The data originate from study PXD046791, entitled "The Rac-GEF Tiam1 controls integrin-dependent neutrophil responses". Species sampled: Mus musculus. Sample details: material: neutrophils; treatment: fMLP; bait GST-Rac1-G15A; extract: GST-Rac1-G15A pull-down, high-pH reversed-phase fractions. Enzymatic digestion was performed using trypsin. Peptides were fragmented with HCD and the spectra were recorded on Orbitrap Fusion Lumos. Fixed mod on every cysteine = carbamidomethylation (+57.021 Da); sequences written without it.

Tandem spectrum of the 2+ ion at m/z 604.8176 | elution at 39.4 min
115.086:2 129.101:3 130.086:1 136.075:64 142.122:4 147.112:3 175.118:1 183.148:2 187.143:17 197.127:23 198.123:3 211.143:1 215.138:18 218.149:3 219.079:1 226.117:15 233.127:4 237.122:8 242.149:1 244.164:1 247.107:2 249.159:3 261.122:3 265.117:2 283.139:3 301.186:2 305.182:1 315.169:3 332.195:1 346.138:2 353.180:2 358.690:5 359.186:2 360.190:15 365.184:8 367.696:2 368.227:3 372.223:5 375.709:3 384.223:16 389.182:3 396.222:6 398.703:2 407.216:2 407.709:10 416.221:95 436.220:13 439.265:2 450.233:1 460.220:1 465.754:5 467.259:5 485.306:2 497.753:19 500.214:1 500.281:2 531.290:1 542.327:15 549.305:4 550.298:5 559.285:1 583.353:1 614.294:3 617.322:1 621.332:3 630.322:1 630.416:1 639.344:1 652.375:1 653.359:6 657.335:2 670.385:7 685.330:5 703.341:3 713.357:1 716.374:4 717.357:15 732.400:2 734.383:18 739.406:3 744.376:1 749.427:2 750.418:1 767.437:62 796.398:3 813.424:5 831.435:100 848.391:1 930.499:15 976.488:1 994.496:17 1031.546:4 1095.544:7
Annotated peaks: [(831.44, "y8"), (416.22, "y8^2"), (136.08, "imm Y"), (767.44, "y8-CH4SO"), (197.13, "b2-H2O"), (497.75, "y9^2"), (215.14, "b2"), (734.38, "y7"), (187.14, "a2"), (994.50, "y9"), (384.22, "y8-CH4SO^2"), (542.33, "y6-CH4SO"), (226.12, "int(PQ)"), (717.36, "y7-NH3"), (360.19, "b3-H2O"), (930.50, "y9-CH4SO"), (436.22, "y4"), (407.71, "y8-NH3^2"), (237.12, "int(TY-CO)"), (365.18, "y3"), (670.39, "y7-CH4SO"), (1095.54, "y10"), (396.22, "int(PQGL)"), (372.22, "y4-CH4SO"), (467.26, "int(PQGLA)"), (465.75, "y9-CH4SO^2"), (233.13, "int(YP-CO)"), (549.31, "y5"), (1031.55, "y10-CH4SO"), (129.10, "y1-H2O"), (614.29, "int(PQGLAM(ox))"), (283.14, "int(PQG)"), (261.12, "int(YP)"), (198.12, "int(PQ-CO)"), (147.11, "y1"), (389.18, "int(YPQ)"), (218.15, "y2"), (367.70, "y7^2"), (301.19, "y3-CH4SO"), (485.31, "y5-CH4SO"), (265.12, "int(TY)"), (247.11, "int(TY-H2O)"), (359.19, "y7-NH3^2"), (130.09, "y1-NH3"), (242.15, "int(GLA)"), (219.08, "int(AM(ox))")]
Ranking:
* ITYPQGLAM(ox)AK	very strong, 99%
PTMs: oxidation on M9 | Chemical formula: C54H89N13O16S | Calculated monoisotopic mass: 1207.6271 Da | Precursor mass error: -5.3 ppm | Cleavages seen: 9 of 10 | From protein: Ras-related C3 botulinum toxin substrate 1 (Rac1, P63001) | Protein's organism: Mus musculus | Observed mass: 1207.621 Da | Order not fixed by the main ion series: Q5-G6